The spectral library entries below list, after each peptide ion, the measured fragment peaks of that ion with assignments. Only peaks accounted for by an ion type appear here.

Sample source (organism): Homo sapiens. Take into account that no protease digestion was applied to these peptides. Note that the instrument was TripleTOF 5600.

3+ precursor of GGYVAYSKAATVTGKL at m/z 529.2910
136.076 999 imm(Y)
278.117 876 b3
418.264 668 y4
517.339 320 y5
654.880 722 y13²⁺
689.427 243 y7
760.450 399 y8
968.465 246 b10
975.595 430 y10
1138.651 962 y11
1453.821 466 y14-H2O
How sure: secure, 99%

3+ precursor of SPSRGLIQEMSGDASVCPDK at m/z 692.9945
260.090 246 int. SGD
359.194 699 y3
462.206 667 y4
570.335 381 a6
598.329 272 b6
648.307 378 y6
683.420 508 a7
711.405 999 b7
719.353 236 y7
834.357 287 y8
839.475 419 b8
891.377 540 y9
968.522 296 b9
978.411 801 y10
1109.469 261 y11
1238.499 308 y12
How sure: secure, 99%

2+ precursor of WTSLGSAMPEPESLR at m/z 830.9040
601.327 307 y5
827.424 999 y7
958.462 352 y8
1029.508 361 y9
1116.555 281 y10
1155.540 276 y11-H2O
1173.562 379 y11
1373.618 385 b13
1660.804 613 precursor
How sure: secure, 99%